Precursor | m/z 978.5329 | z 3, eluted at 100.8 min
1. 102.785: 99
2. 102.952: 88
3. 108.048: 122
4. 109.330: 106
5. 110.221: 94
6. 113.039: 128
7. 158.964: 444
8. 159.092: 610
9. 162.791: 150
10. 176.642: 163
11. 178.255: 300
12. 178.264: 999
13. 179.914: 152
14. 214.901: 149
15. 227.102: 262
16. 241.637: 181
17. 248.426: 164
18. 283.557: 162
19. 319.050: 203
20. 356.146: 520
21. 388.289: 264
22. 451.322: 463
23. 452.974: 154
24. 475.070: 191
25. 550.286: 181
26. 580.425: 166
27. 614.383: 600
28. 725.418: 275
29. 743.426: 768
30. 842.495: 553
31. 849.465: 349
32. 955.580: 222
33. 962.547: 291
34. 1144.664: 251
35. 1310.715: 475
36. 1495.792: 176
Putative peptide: SAEK(tmtpro)EISLWFQPEELVEYK(tmtpro)
Conf.: 0.99
PTMs: a TMTpro tag on K4 and a TMTpro tag on K19; Formula: C124[13C]14H211N25[15N]4O40; Precursor error: +1.7 ppm; Backbone bonds with an ion: 8 of 18; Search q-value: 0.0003; Protein: Nucleoside diphosphate kinase A (Nme1, P15532); Protein positions: 125-143
Fragment annotation: 159.09 is immonium W | 227.10 is int. PE | 356.15 is int. PEE | 451.32 is y1 | 614.38 is y2 | 725.42 is y3-18 | 743.43 is y3 | 842.50 is y4 | 849.47 is b5 | 955.58 is y5 | 962.55 is b6 | 1310.72 is y8

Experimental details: Sample origin: Mus musculus. Sample conditions: material: heart. Digestion was done with trypsin. Tandem mass spectra were obtained on Orbitrap Fusion Lumos by means of HCD fragmentation.